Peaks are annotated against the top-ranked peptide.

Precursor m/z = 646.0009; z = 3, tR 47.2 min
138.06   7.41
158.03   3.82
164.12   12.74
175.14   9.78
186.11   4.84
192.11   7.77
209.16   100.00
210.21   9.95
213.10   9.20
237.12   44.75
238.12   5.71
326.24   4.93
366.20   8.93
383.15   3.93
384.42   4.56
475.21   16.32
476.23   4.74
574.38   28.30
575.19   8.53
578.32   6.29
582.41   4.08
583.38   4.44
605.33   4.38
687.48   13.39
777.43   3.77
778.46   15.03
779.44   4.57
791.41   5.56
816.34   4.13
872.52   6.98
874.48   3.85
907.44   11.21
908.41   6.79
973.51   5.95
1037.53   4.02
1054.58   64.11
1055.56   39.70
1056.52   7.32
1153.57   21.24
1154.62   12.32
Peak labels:
175.14 y1
475.21 y5
574.38 y6
687.48 y7
872.52 y9
973.51 y10
209.16 b2
605.33 b6
791.41 b8
158.03 y1-NH3
874.48 b9-H2O
476.23 y5 iso1
575.19 y6 iso1
Call: AHPDLAADTATGQIVGVSGR (0.99)
Modified residues: none
Molecular formula: C81H134N26O29
Precursor mass error: -0.1 ppm
Order not fixed by the main ion series: A1-H2, P3-A6, A7-D8, T9-A10, G12-Q13, G16-G19

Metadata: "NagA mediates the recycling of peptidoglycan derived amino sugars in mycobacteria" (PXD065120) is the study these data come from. The sample material stems from Mycolicibacterium smegmatis. The sample: material: whole cells; medium: Middlebrook 7H9; time: mid-exponential phase (OD600 0.8); genotype: wild type. The digesting enzyme was trypsin. Spectra were acquired on Orbitrap Fusion. Fragment tolerance: 0.5 m/z.